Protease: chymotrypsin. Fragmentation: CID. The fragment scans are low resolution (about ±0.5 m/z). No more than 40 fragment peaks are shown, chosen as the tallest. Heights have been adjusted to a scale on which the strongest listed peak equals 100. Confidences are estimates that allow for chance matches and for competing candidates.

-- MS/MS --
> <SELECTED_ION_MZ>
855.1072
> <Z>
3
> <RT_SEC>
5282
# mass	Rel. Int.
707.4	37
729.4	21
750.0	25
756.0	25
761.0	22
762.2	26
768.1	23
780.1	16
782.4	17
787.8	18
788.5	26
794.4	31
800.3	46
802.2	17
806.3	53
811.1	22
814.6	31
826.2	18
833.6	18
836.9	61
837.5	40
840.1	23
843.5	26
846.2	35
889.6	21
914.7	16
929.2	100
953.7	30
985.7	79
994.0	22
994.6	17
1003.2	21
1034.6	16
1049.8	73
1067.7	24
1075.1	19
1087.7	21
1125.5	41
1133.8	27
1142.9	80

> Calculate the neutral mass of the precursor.
The value is 2562.300 Da, the product of (m/z − 1.00728) and 3.

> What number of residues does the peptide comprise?
The peptide has 22 residues.

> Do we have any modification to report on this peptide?
No reportable modification.

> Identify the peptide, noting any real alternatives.
SNLDEVKKEREGLENDLKSVNF (very strong, 99%)

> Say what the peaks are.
{"b16^2": 929.2, "b20^2": 1142.9, "b17^2": 985.7, "b18^2": 1049.8, "b21^3": 800.3, "y19^2": 1125.5, "y6": 707.4, "b14^2": 814.6, "y16^2": 953.7, "b13^2": 750.0, "y18^2": 1067.7, "y13^2": 761.0, "y17^2": 1003.2, "y15^2": 889.6, "b8": 914.7}